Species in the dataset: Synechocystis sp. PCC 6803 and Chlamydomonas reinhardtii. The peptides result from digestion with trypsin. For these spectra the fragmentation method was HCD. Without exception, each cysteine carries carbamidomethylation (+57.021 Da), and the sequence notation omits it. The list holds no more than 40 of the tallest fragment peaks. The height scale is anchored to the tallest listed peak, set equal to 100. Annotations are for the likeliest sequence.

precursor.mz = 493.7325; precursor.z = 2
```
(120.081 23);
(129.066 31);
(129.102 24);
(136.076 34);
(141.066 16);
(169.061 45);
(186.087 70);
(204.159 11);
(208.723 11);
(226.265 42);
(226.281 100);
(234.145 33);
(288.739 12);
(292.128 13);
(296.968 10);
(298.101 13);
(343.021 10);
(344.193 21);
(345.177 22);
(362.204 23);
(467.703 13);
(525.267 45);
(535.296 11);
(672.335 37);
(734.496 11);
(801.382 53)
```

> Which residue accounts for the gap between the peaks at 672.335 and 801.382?
The residue matching the gap of 129.047 is glutamate (E), residue mass 129.043.

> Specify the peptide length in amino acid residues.
8 residues in total.

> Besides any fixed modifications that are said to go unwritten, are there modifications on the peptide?
Nope.

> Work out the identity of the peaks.
Imm-F = 120.081, y1-H2O = 129.102, Imm-Y = 136.076, b2-NH3 = 169.061, b2 = 186.087, y2 = 234.145, internal YQ = 292.128, b3-NH3 = 298.101, y3-H2O = 344.193, y3-NH3 = 345.177, y3 = 362.204, y4 = 525.267, y5 = 672.335, y6 = 801.382

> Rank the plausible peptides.
GQEFYQSK, firm

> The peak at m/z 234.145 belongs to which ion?
The peak at m/z 234.145 is the ion y2, which here means the last 2 residues (SK), charge 1+.

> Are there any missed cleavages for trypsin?
There are none.

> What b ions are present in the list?
b2.